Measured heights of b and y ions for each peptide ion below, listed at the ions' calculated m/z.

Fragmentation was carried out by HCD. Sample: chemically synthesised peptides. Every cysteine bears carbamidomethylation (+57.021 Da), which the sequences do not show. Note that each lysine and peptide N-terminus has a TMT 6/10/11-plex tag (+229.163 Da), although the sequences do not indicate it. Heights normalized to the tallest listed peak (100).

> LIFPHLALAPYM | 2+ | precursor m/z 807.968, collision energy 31
peak_mz: 1205.761 y: 6 assignment: b9
peak_mz: 1134.724 y: 5 assignment: b8
peak_mz: 1021.640 y: 6 assignment: b7
peak_mz: 950.602 y: 4 assignment: b6
peak_mz: 837.518 y: 7 assignment: b5
peak_mz: 700.460 y: 2 assignment: b4
peak_mz: 603.407 y: 34 assignment: b3
peak_mz: 567.865 y: 31 assignment: b8++
peak_mz: 511.323 y: 100 assignment: b7++
peak_mz: 481.212 y: 9 assignment: y4
peak_mz: 475.805 y: 48 assignment: b6++
peak_mz: 456.338 y: 7 assignment: b2
peak_mz: 410.174 y: 41 assignment: y3
peak_mz: 343.254 y: 4 assignment: b1
peak_mz: 313.122 y: 13 assignment: y2

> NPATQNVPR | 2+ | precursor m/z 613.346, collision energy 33
peak_mz: 954.521 y: 2 assignment: b7
peak_mz: 882.479 y: 7 assignment: y8
peak_mz: 855.452 y: 2 assignment: b6
peak_mz: 785.426 y: 1 assignment: y7
peak_mz: 741.409 y: 1 assignment: b5
peak_mz: 714.389 y: 1 assignment: y6
peak_mz: 613.342 y: 100 assignment: y5
peak_mz: 512.303 y: 1 assignment: b3
peak_mz: 441.266 y: 1 assignment: b2
peak_mz: 371.240 y: 1 assignment: y3
peak_mz: 344.213 y: 8 assignment: b1
peak_mz: 272.172 y: 2 assignment: y2
peak_mz: 175.119 y: 1 assignment: y1

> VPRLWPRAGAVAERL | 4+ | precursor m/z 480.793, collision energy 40
peak_mz: 816.980 y: 8 assignment: b13++
peak_mz: 786.447 y: 21 assignment: y8
peak_mz: 752.459 y: 8 assignment: b12++
peak_mz: 716.941 y: 7 assignment: b11++
peak_mz: 715.410 y: 19 assignment: y7
peak_mz: 669.886 y: 19 assignment: y12++
peak_mz: 667.406 y: 8 assignment: b10++
peak_mz: 658.388 y: 8 assignment: y6
peak_mz: 613.344 y: 66 assignment: y11++
peak_mz: 587.351 y: 38 assignment: y5
peak_mz: 544.989 y: 42 assignment: b13+++
peak_mz: 531.311 y: 19 assignment: y14+++
peak_mz: 520.304 y: 69 assignment: y10++
peak_mz: 501.975 y: 31 assignment: b12+++
peak_mz: 488.283 y: 100 assignment: y4
peak_mz: 478.296 y: 29 assignment: b11+++
peak_mz: 445.273 y: 14 assignment: b10+++
peak_mz: 441.282 y: 66 assignment: b5++
peak_mz: 421.594 y: 8 assignment: b9+++
peak_mz: 417.246 y: 16 assignment: y3
peak_mz: 378.908 y: 26 assignment: b7+++
peak_mz: 348.242 y: 10 assignment: b4++
peak_mz: 329.239 y: 100 assignment: b1
peak_mz: 291.700 y: 39 assignment: b3++
peak_mz: 288.203 y: 25 assignment: y2
peak_mz: 132.102 y: 15 assignment: y1

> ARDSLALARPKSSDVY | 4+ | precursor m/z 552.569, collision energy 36
peak_mz: 818.467 y: 50 assignment: y13++
peak_mz: 774.951 y: 17 assignment: y12++
peak_mz: 718.409 y: 67 assignment: y11++
peak_mz: 682.890 y: 33 assignment: y10++
peak_mz: 643.042 y: 67 assignment: b14+++
peak_mz: 514.309 y: 17 assignment: b8++
peak_mz: 478.790 y: 50 assignment: b7++
peak_mz: 422.248 y: 17 assignment: b6++
peak_mz: 395.242 y: 17 assignment: b9+++
peak_mz: 330.187 y: 17 assignment: b4++
peak_mz: 286.671 y: 100 assignment: b3++
peak_mz: 229.158 y: 17 assignment: b2++
peak_mz: 182.081 y: 50 assignment: y1